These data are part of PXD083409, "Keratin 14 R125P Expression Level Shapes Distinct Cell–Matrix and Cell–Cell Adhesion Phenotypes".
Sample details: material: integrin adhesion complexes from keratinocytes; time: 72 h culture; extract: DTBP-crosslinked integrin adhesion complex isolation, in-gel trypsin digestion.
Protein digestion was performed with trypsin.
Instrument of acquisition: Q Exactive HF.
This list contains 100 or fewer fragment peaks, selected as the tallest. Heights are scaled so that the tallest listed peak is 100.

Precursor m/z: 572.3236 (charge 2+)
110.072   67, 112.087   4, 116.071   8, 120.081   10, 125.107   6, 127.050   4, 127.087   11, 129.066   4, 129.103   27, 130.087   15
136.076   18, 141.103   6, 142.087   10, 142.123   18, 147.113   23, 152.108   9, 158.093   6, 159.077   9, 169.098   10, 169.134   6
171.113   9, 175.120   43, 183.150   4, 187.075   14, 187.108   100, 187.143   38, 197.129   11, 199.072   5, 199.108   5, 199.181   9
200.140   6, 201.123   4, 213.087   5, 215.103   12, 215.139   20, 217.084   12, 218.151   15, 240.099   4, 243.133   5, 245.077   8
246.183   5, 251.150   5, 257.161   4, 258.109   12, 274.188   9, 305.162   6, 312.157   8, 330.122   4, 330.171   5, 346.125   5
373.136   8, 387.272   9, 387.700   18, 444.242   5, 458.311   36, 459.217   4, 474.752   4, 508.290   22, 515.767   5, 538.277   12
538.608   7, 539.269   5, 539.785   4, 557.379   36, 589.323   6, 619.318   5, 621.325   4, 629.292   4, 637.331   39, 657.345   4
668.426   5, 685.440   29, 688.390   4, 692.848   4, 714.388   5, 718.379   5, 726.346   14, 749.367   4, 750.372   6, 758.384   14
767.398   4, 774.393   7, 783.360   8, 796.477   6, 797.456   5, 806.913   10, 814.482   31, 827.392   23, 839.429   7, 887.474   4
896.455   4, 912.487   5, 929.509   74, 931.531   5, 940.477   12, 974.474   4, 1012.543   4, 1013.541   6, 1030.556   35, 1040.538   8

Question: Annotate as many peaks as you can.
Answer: [(175.120, "y1"), (274.188, "y2"), (387.272, "y3"), (458.311, "y4"), (557.379, "y5"), (685.440, "y6"), (814.482, "y7"), (929.509, "y8"), (1030.556, "y9"), (215.139, "b2"), (330.171, "b3"), (459.217, "b4"), (158.093, "y1-17"), (257.161, "y2-17"), (796.477, "y7-18"), (797.456, "y7-17"), (912.487, "y8-17"), (1012.543, "y9-18"), (1013.541, "y9-17"), (197.129, "b2-18"), (312.157, "b3-18"), (187.143, "a2"), (346.125, "int TDE"), (373.136, "int DEQ"), (112.087, "Imm-R-17")]

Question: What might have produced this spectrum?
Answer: LTDEQVALVR
Reliability: firm

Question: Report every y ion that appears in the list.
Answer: y1, y2, y3, y4, y5, y6, y7, y8 and y9.

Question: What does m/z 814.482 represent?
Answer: m/z 814.482 is assigned as y7, that is, the last 7 residues (EQVALVR), charge 1+.

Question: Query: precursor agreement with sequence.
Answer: The error is +2.7 ppm relative to the theoretical m/z of 572.3220.